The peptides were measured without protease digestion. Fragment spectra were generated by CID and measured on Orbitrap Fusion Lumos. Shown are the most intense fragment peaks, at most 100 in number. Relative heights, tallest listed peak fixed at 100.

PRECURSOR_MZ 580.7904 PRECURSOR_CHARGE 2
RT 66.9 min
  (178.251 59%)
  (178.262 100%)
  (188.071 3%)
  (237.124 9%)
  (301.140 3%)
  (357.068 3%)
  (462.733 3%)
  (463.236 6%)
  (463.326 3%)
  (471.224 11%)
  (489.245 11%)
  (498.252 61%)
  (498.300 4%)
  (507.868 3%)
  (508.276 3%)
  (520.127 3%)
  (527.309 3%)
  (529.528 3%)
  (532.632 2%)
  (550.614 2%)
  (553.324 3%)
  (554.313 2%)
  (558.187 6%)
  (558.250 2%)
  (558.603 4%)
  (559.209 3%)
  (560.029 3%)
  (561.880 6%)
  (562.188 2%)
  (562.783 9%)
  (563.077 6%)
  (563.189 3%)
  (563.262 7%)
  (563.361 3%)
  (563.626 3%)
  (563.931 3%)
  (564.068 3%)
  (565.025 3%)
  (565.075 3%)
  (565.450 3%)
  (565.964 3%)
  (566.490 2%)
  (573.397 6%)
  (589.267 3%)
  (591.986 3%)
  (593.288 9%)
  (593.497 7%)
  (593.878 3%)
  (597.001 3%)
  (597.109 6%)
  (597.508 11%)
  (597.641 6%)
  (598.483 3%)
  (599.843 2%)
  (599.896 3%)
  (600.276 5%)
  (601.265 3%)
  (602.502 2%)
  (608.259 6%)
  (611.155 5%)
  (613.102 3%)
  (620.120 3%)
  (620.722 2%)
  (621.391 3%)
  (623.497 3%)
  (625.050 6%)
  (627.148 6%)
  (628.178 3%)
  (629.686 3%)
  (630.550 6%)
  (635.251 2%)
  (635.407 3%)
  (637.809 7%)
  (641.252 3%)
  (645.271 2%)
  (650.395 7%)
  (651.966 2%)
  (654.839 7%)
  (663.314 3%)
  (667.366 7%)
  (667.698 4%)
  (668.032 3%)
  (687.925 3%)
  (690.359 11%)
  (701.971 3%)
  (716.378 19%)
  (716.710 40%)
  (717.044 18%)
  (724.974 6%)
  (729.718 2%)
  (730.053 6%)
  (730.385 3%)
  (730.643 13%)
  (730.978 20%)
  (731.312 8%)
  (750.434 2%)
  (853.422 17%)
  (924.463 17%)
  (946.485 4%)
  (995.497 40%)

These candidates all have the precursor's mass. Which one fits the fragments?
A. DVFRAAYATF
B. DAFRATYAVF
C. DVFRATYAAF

C (DVFRATYAAF). The counts of b and y ions that match are 3 for A, 2 for B and 9 for C.

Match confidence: 98%
Annotation: 237.124 (y(2) +AF), 471.224 (y(4) +YA), 946.485 (y(8)), 690.359 (b(6)), 853.422 (b(7) +Y), 924.463 (b(8) +A), 462.733 (b(8)++), 995.497 (b(9) +A), 498.252 (b(9)++), 489.245 (b(9)-H2O++)